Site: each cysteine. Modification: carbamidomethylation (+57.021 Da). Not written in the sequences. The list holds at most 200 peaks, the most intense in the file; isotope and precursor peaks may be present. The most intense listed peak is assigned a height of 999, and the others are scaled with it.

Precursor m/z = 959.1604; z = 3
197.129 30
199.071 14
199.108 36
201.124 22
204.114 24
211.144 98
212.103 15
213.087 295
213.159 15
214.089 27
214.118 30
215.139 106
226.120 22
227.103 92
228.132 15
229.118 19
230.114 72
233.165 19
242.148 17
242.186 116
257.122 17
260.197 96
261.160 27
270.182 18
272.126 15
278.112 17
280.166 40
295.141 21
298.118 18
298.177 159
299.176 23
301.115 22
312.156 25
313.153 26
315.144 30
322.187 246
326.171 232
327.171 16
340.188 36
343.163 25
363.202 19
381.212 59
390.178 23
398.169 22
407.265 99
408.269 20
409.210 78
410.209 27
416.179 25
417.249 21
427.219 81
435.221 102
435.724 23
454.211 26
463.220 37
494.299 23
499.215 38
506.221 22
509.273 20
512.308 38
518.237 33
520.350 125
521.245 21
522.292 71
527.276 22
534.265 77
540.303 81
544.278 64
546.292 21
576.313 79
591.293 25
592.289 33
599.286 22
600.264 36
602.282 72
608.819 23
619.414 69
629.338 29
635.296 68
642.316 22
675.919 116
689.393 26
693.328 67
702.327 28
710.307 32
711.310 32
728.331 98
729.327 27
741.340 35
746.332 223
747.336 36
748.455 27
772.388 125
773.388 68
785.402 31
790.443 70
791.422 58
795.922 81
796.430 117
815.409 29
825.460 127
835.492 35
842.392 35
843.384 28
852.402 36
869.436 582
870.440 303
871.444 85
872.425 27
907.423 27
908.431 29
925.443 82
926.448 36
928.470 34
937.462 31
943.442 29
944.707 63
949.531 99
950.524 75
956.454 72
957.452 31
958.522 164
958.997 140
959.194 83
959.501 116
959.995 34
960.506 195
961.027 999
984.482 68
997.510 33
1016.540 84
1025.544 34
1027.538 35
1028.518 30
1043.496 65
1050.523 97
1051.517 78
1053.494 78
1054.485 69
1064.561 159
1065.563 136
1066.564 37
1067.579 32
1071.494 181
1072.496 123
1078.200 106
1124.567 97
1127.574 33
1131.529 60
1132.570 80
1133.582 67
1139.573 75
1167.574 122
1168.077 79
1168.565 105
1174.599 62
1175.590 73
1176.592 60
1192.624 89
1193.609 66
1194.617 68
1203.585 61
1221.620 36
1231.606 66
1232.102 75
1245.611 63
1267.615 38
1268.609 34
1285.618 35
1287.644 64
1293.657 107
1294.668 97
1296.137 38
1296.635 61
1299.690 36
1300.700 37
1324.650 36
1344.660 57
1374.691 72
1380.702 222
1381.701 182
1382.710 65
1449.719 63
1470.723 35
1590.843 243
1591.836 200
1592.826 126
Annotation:
y2 260.197
y3 407.265
y4 520.350
y5 619.414
y6 748.455
y7 835.492
y8 949.531
y9 1064.561
y10 1192.624
y11 1293.657
y12 1380.702
y14 1590.843
y14^2 795.922
b2 215.139
b4 427.219
b5 540.303
b13 1285.618
y2-H2O 242.186
y10-H2O 1174.599
y10-NH3 1175.590
b2-H2O 197.129
b4-H2O 409.210
b5-H2O 522.292
b10-H2O 937.462
b13-H2O 1267.615
a5 512.308
internal PSS 272.126
internal IPS-H2O 280.166
internal IPS 298.177
internal LPD 326.171
internal PSSGS 416.179
internal LPD 13C 327.171
y3 13C 408.269
b4-H2O 13C 410.209
y14^2 13C 796.430
y9 13C 1065.563
y9 13C2 1066.564
y10-NH3 13C 1176.592
b13-H2O 13C 1268.609
y11 13C 1294.668
y12 13C 1381.701
y12 13C2 1382.710
y14 13C 1591.836
y14 13C2 1592.826
Putative peptide: TLPDIPSSGSTTQPLSTQDNSEVLFLK
ID confidence: almost certain
Not ruled out: none found
Molecular formula: C125H203N31O46
Calculated mass: 2874.4498 Da
Source protein: Shugoshin 2 (SGO2, Q562F6)
Residues: 184-210
Taxon: Homo sapiens
Neutral mass: 2874.459 Da
Order not shown by the fragments: T1-L2, P3-D4, P6-Q13, P14-L15, L26-K27

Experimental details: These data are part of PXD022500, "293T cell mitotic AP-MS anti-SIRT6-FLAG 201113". The sample derives from Homo sapiens. The study asks how SIRT6 and the anaphase-promoting complex (APC/C) regulate each other during mitosis. HEK293T cells stably expressing FLAG-tagged SIRT6 or an empty vector were arrested in mitosis with paclitaxel, and anti-FLAG immunoprecipitates were analysed by affinity purification mass spectrometry to find SIRT6 interaction partners. Proteins were cut into peptides with trypsin. The peptide ions were fragmented by HCD; the mass spectrometer was Q Exactive HF.